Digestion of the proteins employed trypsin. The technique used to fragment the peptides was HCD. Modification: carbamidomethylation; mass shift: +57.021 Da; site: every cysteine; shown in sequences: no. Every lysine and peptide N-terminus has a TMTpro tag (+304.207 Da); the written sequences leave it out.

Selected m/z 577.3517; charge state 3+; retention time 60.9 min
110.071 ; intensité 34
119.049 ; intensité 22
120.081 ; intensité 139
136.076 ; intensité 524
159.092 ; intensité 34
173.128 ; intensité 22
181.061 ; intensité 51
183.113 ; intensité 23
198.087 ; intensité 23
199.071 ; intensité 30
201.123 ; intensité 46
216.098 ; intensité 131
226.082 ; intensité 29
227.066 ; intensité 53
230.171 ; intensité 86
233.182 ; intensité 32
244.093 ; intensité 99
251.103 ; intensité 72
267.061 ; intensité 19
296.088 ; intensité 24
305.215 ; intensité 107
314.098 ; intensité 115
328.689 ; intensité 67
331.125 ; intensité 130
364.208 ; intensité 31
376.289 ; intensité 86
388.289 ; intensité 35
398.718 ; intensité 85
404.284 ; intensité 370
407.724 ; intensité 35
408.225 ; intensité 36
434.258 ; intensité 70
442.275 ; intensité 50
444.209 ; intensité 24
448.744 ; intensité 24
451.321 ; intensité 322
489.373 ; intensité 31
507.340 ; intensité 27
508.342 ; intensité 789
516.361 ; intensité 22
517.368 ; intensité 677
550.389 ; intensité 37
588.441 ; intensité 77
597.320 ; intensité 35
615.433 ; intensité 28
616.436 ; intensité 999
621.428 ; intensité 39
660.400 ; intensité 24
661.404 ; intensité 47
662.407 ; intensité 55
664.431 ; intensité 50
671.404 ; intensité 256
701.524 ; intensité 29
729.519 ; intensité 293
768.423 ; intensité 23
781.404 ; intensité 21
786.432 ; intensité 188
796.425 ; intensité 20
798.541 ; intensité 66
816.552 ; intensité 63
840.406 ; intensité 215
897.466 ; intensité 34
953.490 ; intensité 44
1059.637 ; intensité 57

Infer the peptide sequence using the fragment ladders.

With a charge of 3+, the precursor at m/z 577.3517 amounts to 1729.033 Da as a neutral molecule.

y series, reading in from the C-terminus, initial value water plus a proton (19.018):
y1 451.321: +432.303 = K(+304.21)
y2 508.342: +57.021 = G
y3 671.404: +163.062 = Y
y4 786.432: +115.028 = D
Step from the last y ion to MH+: 943.61 = an unread stretch

In the b series, reading runs from the N-terminus and begins at a proton (1.007):
b1 404.284: +403.277 = V with the terminal +304.21
b2 517.368: +113.084 = L/I
b3 616.436: +99.068 = V
b4 729.519: +113.083 = L/I
b5 816.552: +87.033 = S
b7 1059.637: +243.085 = a gap (could be D + Q, or E + N, or G + W, in either order)
Step from the final b ion to the whole peptide (MH+ - H2O): 652.39 = an unread stretch

Joining the ladders at b 816.552 and y 786.432: 128.06 = Q

The peptide comes out as VLVLSQDYGK, calculated mass 1729.027 Da. Caveat: nothing in these steps tells L from I.

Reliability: 99%
Explained peaks: 451.321 (y1 +K), 508.342 (y2 +G), 671.404 (y3 +Y), 786.432 (y4 +D), 404.284 (b1 +V), 517.368 (b2 +L), 616.436 (b3 +V), 729.519 (b4 +L), 816.552 (b5 +S), 1059.637 (b7 +QD), 768.423 (y4-H2O), 897.466 (y5-NH3), 448.744 (y5-H2O²⁺), 798.541 (b5-H2O), 376.289 (a1), 489.373 (a2), 588.441 (a3), 701.524 (a4), 173.128 (int. LS-CO), 183.113 (int. LS-H2O), 198.087 (int. SQ-H2O), 201.123 (int. LS), 216.098 (int. SQ), 244.093 (int. QD), 331.125 (int. SQD), 444.209 (int. LSQD), 136.076 (imm(Y)), 305.215 (cleaved tag)